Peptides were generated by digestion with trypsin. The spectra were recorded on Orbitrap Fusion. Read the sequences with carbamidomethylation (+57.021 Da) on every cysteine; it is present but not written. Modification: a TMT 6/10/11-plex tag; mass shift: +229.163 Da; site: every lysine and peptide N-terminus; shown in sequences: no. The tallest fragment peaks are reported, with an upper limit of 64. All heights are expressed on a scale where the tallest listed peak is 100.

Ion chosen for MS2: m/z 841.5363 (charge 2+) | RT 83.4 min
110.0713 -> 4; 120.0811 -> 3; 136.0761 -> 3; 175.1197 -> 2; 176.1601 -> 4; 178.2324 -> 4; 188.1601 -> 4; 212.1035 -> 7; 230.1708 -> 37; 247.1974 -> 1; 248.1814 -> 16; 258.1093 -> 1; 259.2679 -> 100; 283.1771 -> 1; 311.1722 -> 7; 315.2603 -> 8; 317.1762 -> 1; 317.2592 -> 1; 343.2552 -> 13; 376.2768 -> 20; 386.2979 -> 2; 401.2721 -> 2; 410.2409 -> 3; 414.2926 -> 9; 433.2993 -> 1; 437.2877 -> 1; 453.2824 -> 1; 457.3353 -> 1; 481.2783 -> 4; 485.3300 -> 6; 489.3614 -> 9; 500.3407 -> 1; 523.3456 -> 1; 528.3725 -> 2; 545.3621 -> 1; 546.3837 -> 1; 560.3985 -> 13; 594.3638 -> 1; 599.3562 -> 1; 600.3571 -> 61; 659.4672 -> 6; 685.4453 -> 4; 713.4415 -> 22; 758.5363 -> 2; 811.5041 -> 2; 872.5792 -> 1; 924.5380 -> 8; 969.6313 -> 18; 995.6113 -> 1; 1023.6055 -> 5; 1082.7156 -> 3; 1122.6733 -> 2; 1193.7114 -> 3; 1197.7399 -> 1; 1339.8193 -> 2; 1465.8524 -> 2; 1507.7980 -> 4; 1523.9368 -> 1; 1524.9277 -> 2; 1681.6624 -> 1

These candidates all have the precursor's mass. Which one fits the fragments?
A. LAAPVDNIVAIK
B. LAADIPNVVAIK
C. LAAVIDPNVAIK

B, that is, LAADIPNVVAIK. Series b and y, matched ions: 12 for A, 19 for B and 12 for C.

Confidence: 99%
Peaks accounted for:
376.2768  y1
489.3614  y2
560.3985  y3
659.4672  y4
758.5363  y5
872.5792  y6
969.6313  y7
1082.7156  y8
1197.7399  y9
1339.8193  y11
343.2552  b1
414.2926  b2
485.3300  b3
600.3571  b4
713.4415  b5
924.5380  b7
1023.6055  b8
1122.6733  b9
1193.7114  b10
315.2603  a1
386.2979  a2
457.3353  a3
685.4453  a5
995.6113  a8
212.1035  internal PN
258.1093  internal AAD
311.1722  internal PNV
410.2409  internal PNVV
481.2783  internal PNVVA
594.3638  internal PNVVAI
230.1708  whole tag